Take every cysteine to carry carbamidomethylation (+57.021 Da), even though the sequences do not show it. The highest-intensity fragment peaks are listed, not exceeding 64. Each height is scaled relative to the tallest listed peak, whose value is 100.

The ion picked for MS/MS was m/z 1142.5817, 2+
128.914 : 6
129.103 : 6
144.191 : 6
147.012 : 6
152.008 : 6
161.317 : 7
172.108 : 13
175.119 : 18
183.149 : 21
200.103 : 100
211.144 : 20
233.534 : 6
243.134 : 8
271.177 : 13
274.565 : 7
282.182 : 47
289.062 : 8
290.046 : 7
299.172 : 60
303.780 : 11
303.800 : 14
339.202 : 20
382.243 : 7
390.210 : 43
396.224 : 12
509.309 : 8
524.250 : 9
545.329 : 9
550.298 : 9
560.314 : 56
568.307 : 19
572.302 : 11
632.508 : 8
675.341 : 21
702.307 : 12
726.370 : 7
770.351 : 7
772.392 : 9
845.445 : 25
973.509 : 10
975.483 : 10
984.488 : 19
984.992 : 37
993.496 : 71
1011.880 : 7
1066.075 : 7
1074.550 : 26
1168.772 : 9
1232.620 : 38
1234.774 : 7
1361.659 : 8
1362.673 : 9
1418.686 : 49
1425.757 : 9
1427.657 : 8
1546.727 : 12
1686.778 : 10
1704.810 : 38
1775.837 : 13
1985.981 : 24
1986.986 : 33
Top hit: [+43.0058]-GVVPLAGTQGEGTTQGLDGLSQR
Reliability: 0.90
Modifications: carbamylation on the N-terminus
Monoisotopic mass: 2283.1455 Da
Assigned peaks: 172.108 a2, 175.119 y1, 183.149 int(PL-CO), 200.103 b2, 211.144 int(PL), 271.177 a3, 282.182 int(PLA), 299.172 b3, 339.202 int(PLAG), 390.210 y3, 396.224 b4, 509.309 b5, 560.314 y5, 568.307 int(PLAGTQ), 675.341 y6, 845.445 y8, 973.509 y9, 984.488 y20-H2O 2+, 984.992 y20-NH3 2+, 993.496 y20 2+, 1074.550 y10, 1232.620 y12, 1361.659 y13, 1362.673 y13 isotope, 1418.686 y14, 1546.727 y15, 1704.810 y17, 1775.837 y18, 1985.981 y20, 1986.986 y20 isotope

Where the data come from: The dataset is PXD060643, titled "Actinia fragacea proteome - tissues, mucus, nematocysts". organism=Actinia fragacea. The digesting enzyme was trypsin. The spectra come from Q Exactive HF, and fragmentation was by HCD.